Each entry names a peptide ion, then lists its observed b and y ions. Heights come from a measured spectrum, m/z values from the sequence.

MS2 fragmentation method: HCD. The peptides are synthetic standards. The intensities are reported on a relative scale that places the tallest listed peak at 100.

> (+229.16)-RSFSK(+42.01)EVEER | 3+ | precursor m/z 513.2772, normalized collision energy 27
- m/z 175.119, intensità 100.0 (y1)
- m/z 193.639, intensità 4.0 (b1++)
- m/z 237.155, intensità 7.0 (b2++)
- m/z 304.162, intensità 41.0 (y2)
- m/z 310.690, intensità 3.0 (b3++)
- m/z 354.206, intensità 3.0 (b4++)
- m/z 433.204, intensità 9.0 (y3)
- m/z 439.258, intensità 7.0 (b5++)
- m/z 503.780, intensità 33.0 (b6++)
- m/z 532.273, intensità 19.0 (y4)
- m/z 553.314, intensità 22.0 (b7++)
- m/z 617.835, intensità 63.0 (b8++)
- m/z 661.315, intensità 18.0 (y5)
- m/z 682.356, intensità 62.0 (b9++)
- m/z 707.404, intensità 9.0 (b4)
- m/z 831.421, intensità 3.0 (y6)

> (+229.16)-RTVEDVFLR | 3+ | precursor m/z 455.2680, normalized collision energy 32
- m/z 175.119, intensità 38.0 (y1)
- m/z 193.639, intensità 5.0 (b1++)
- m/z 218.139, intensità 1.0 (y3++)
- m/z 244.163, intensità 5.0 (b2++)
- m/z 288.203, intensità 9.0 (y2)
- m/z 293.697, intensità 1.0 (b3++)
- m/z 358.219, intensità 9.0 (b4++)
- m/z 415.732, intensità 100.0 (b5++)
- m/z 435.271, intensità 35.0 (y3)
- m/z 465.266, intensità 42.0 (b6++)
- m/z 534.340, intensità 50.0 (y4)
- m/z 538.801, intensità 51.0 (b7++)
- m/z 595.343, intensità 14.0 (b8++)
- m/z 649.367, intensità 30.0 (y5)
- m/z 778.409, intensità 19.0 (y6)
- m/z 830.457, intensità 11.0 (b5)
- m/z 877.478, intensità 8.0 (y7)
- m/z 929.525, intensità 10.0 (b6)
- m/z 978.525, intensità 5.0 (y8)
- m/z 1076.594, intensità 6.0 (b7)

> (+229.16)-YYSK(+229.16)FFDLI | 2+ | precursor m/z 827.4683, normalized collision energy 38
- m/z 245.186, intensità 1.0 (y2)
- m/z 393.234, intensità 17.0 (b1)
- m/z 500.797, intensità 7.0 (b4++)
- m/z 556.297, intensità 7.0 (b2)
- m/z 574.331, intensità 9.0 (b5++)
- m/z 643.329, intensità 5.0 (b3)
- m/z 647.865, intensità 8.0 (b6++)
- m/z 705.379, intensità 100.0 (b7++)
- m/z 761.921, intensità 7.0 (b8++)
- m/z 1011.608, intensità 2.0 (y6)
- m/z 1098.640, intensità 3.0 (y7)
- m/z 1261.703, intensità 4.0 (y8)

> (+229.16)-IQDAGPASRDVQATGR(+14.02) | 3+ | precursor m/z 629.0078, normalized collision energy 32
- m/z 189.135, intensità 5.0 (y1)
- m/z 246.156, intensità 1.0 (y2)
- m/z 343.254, intensità 6.0 (b1)
- m/z 347.204, intensità 2.0 (y3)
- m/z 418.241, intensità 3.0 (y4)
- m/z 471.313, intensità 2.0 (b2)
- m/z 546.299, intensità 4.0 (y5)
- m/z 563.314, intensità 3.0 (b9++)
- m/z 586.340, intensità 43.0 (b3)
- m/z 614.823, intensità 3.0 (y12++)
- m/z 620.828, intensità 10.0 (b10++)
- m/z 645.368, intensità 6.0 (y6)
- m/z 650.342, intensità 100.0 (y13++)
- m/z 657.377, intensità 3.0 (b4)
- m/z 707.855, intensità 3.0 (y14++)
- m/z 714.398, intensità 7.0 (b5)
- m/z 734.391, intensità 2.0 (b12++)
- m/z 760.395, intensità 3.0 (y7)
- m/z 769.910, intensità 2.0 (b13++)
- m/z 771.885, intensità 7.0 (y15++)
- m/z 820.434, intensità 3.0 (b14++)
- m/z 848.944, intensità 5.0 (b15++)
- m/z 882.488, intensità 2.0 (b7)

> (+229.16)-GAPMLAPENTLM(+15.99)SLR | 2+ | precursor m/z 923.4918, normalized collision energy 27
- m/z 175.119, intensità 13.0 (y1)
- m/z 287.192, intensità 13.0 (b1)
- m/z 288.203, intensità 4.0 (y2)
- m/z 358.229, intensità 100.0 (b2)
- m/z 375.235, intensità 3.0 (y3)
- m/z 455.282, intensità 3.0 (b3)
- m/z 522.270, intensità 2.0 (y4)
- m/z 586.322, intensità 15.0 (b4)
- m/z 699.406, intensità 28.0 (b5)
- m/z 744.881, intensità 7.0 (y13++)
- m/z 770.443, intensità 52.0 (b6)
- m/z 780.400, intensità 2.0 (y14++)
- m/z 850.445, intensità 7.0 (y7)
- m/z 996.539, intensità 6.0 (b8)
- m/z 1076.541, intensità 22.0 (y9)
- m/z 1110.582, intensità 2.0 (b9)
- m/z 1147.578, intensità 9.0 (y10)
- m/z 1211.629, intensità 2.0 (b10)
- m/z 1260.662, intensità 3.0 (y11)
- m/z 1488.755, intensità 16.0 (y13)
- m/z 1559.792, intensità 2.0 (y14)

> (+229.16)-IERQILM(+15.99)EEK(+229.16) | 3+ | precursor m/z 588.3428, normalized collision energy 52
- m/z 314.703, intensità 100.0 (b3++)
- m/z 343.254, intensità 70.0 (b1)
- m/z 376.276, intensità 62.0 (y1)
- m/z 378.732, intensità 35.0 (b4++)
- m/z 435.274, intensità 12.0 (b5++)
- m/z 472.297, intensità 54.0 (b2)
- m/z 491.816, intensità 7.0 (b6++)
- m/z 505.318, intensità 30.0 (y2)
- m/z 628.398, intensità 42.0 (b3)
- m/z 634.361, intensità 16.0 (y3)
- m/z 756.457, intensità 4.0 (b4)
- m/z 869.541, intensità 3.0 (b5)
- m/z 982.625, intensità 2.0 (b6)

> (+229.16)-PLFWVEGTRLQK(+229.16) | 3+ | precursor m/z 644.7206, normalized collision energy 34
- m/z 376.276, intensità 25.5 (y1)
- m/z 440.307, intensità 14.9 (b2)
- m/z 466.298, intensità 100.0 (y6++)
- m/z 504.334, intensità 19.2 (y2)
- m/z 530.819, intensità 4.3 (y7++)
- m/z 580.353, intensità 8.5 (y8++)
- m/z 587.375, intensità 23.4 (b3)
- m/z 617.418, intensità 21.3 (y3)
- m/z 658.372, intensità 12.8 (b9++)
- m/z 673.393, intensità 23.4 (y9++)
- m/z 714.914, intensità 2.1 (b10++)
- m/z 746.927, intensità 21.3 (y10++)
- m/z 773.455, intensità 14.9 (b4)
- m/z 778.943, intensità 6.4 (b11++)
- m/z 803.469, intensità 8.5 (y11++)
- m/z 872.523, intensità 12.8 (b5)
- m/z 931.589, intensità 2.1 (y6)
- m/z 1001.566, intensità 21.3 (b6)

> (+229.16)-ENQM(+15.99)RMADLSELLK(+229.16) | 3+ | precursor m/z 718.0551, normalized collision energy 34
- m/z 359.213, intensità 18.2 (b1)
- m/z 376.276, intensità 81.8 (y1)
- m/z 452.729, intensità 18.2 (b5++)
- m/z 489.360, intensità 54.5 (y2)
- m/z 601.314, intensità 9.1 (b3)
- m/z 602.444, intensità 36.4 (y3)
- m/z 611.281, intensità 100.0 (b8++)
- m/z 731.486, intensità 18.2 (y4)
- m/z 775.861, intensità 18.2 (b11++)
- m/z 818.518, intensità 27.3 (y5)
- m/z 931.603, intensità 54.5 (y6)

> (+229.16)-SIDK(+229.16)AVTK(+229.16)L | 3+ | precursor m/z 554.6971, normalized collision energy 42
- m/z 132.102, intensità 6.0 (y1)
- m/z 317.202, intensità 46.0 (b1)
- m/z 430.286, intensità 16.0 (b2)
- m/z 451.789, intensità 23.0 (b4++)
- m/z 487.308, intensità 36.0 (b5++)
- m/z 489.360, intensità 25.0 (y2)
- m/z 536.842, intensità 26.0 (b6++)
- m/z 545.313, intensità 100.0 (b3)
- m/z 559.389, intensità 69.0 (y6++)
- m/z 587.366, intensità 14.0 (b7++)
- m/z 590.407, intensità 47.0 (y3)
- m/z 616.903, intensità 14.0 (y7++)
- m/z 673.445, intensità 16.0 (y8++)
- m/z 689.476, intensità 22.0 (y4)
- m/z 760.513, intensità 22.0 (y5)
- m/z 902.571, intensità 2.0 (b4)
- m/z 973.608, intensità 8.0 (b5)
- m/z 1072.677, intensità 4.0 (b6)
- m/z 1173.724, intensità 2.0 (b7)

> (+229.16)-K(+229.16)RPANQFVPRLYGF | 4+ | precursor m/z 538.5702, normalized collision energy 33
- m/z 166.086, intensità 24.1 (y1)
- m/z 223.108, intensità 13.0 (y2)
- m/z 342.559, intensità 7.4 (b5+++)
- m/z 372.268, intensità 3.7 (b2++)
- m/z 376.708, intensità 7.4 (y6++)
- m/z 385.245, intensità 53.7 (b6+++)
- m/z 434.268, intensità 59.3 (b7+++)
- m/z 467.291, intensità 25.9 (b8+++)
- m/z 513.335, intensità 11.1 (b5++)
- m/z 551.675, intensità 11.1 (b10+++)
- m/z 577.364, intensità 55.6 (b6++)
- m/z 589.370, intensità 3.7 (b11+++)
- m/z 643.724, intensità 7.4 (b12+++)
- m/z 650.898, intensità 46.3 (b7++)
- m/z 655.356, intensità 3.7 (y5)
- m/z 662.732, intensità 20.4 (b13+++)
- m/z 700.432, intensità 14.8 (b8++)
- m/z 752.409, intensità 100.0 (y6)
- m/z 851.477, intensità 13.0 (y7)
- m/z 998.546, intensità 5.6 (y8)

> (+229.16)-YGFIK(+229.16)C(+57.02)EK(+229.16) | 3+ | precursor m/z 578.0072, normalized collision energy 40
- m/z 376.276, intensità 81.0 (y1)
- m/z 393.234, intensità 54.0 (b1)
- m/z 450.255, intensità 45.0 (b2)
- m/z 505.318, intensità 33.0 (y2)
- m/z 511.807, intensità 24.0 (y4++)
- m/z 534.336, intensità 18.0 (b5++)
- m/z 568.349, intensità 24.0 (y5++)
- m/z 597.323, intensità 87.0 (b3)
- m/z 614.352, intensità 10.0 (b6++)
- m/z 641.883, intensità 18.0 (y6++)
- m/z 665.349, intensità 100.0 (y3)
- m/z 670.394, intensità 78.0 (y7++)
- m/z 678.873, intensità 20.0 (b7++)
- m/z 710.407, intensità 51.0 (b4)
- m/z 1022.607, intensità 20.0 (y4)
- m/z 1135.691, intensità 7.0 (y5)

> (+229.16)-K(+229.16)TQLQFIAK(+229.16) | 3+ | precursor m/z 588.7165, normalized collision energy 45
- m/z 294.218, intensità 10.0 (b1++)
- m/z 344.742, intensità 27.0 (b2++)
- m/z 376.276, intensità 59.0 (y1)
- m/z 408.771, intensità 100.0 (b3++)
- m/z 447.313, intensità 95.0 (y2)
- m/z 465.313, intensità 45.0 (b4++)
- m/z 529.342, intensità 86.0 (b5++)
- m/z 560.397, intensità 35.0 (y3)
- m/z 587.428, intensità 21.0 (b1)
- m/z 602.876, intensità 15.0 (b6++)
- m/z 659.418, intensità 15.0 (b7++)
- m/z 688.476, intensità 10.0 (b2)
- m/z 707.465, intensità 30.0 (y4)
- m/z 816.534, intensità 27.0 (b3)
- m/z 835.524, intensità 9.0 (y5)
- m/z 929.618, intensità 14.0 (b4)
- m/z 948.608, intensità 7.0 (y6)
- m/z 1057.677, intensità 15.0 (b5)
- m/z 1076.667, intensità 3.0 (y7)
- m/z 1204.745, intensità 4.0 (b6)

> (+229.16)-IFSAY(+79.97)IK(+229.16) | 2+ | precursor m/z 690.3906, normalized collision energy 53
- m/z 343.254, intensità 100.0 (b1)
- m/z 376.276, intensità 53.0 (y1)
- m/z 489.360, intensità 18.0 (y2)
- m/z 490.323, intensità 38.0 (b2)
- m/z 577.355, intensità 45.0 (b3)
- m/z 648.392, intensità 20.0 (b4)
- m/z 803.427, intensità 3.0 (y4)
- m/z 890.459, intensità 2.0 (y5)

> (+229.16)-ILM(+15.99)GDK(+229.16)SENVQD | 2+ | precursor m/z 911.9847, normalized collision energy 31
- m/z 262.103, intensità 16.0 (y2)
- m/z 343.254, intensità 85.0 (b1)
- m/z 456.338, intensità 49.0 (b2)
- m/z 566.844, intensità 13.0 (b6++)
- m/z 603.374, intensità 8.0 (b3)
- m/z 674.881, intensità 36.0 (b8++)
- m/z 731.902, intensità 63.0 (b9++)
- m/z 775.422, intensità 37.0 (b5)
- m/z 781.437, intensità 86.0 (b10++)
- m/z 845.466, intensità 100.0 (b11++)
- m/z 1048.547, intensità 53.0 (y7)
- m/z 1220.596, intensità 27.0 (y9)
- m/z 1367.631, intensità 8.0 (y10)
- m/z 1480.715, intensità 16.0 (y11)